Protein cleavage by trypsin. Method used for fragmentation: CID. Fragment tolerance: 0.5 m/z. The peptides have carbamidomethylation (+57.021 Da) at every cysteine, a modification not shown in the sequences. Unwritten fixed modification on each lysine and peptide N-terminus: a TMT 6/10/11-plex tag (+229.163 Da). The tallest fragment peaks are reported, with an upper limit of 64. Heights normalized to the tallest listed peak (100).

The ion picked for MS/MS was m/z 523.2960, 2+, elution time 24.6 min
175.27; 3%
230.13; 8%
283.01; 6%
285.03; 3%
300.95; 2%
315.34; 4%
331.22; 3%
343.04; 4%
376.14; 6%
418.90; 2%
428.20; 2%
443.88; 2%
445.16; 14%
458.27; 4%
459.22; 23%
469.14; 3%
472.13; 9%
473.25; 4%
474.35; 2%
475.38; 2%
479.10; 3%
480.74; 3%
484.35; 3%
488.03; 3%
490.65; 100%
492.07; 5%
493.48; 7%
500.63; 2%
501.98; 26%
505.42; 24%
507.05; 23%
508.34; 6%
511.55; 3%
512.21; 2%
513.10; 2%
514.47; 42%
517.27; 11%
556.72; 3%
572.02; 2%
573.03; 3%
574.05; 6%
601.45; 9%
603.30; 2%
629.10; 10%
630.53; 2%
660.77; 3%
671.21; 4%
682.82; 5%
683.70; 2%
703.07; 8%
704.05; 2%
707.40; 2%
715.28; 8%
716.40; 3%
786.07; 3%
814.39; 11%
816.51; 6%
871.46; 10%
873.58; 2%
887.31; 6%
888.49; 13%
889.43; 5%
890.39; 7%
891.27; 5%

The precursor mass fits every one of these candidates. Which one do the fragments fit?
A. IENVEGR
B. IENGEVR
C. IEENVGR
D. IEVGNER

Answer: C (IEENVGR). The number of matched b and y ions is 8 for A, 7 for B, 11 for C and 7 for D.

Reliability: strong
Explained peaks: 331.22 -> y3, 428.20 -> y4-NH3, 445.16 -> y4, 472.13 -> b2, 514.47 -> parent-H2O²⁺, 601.45 -> b3, 715.28 -> b4, 716.40 -> b4 isotope, 814.39 -> b5, 871.46 -> b6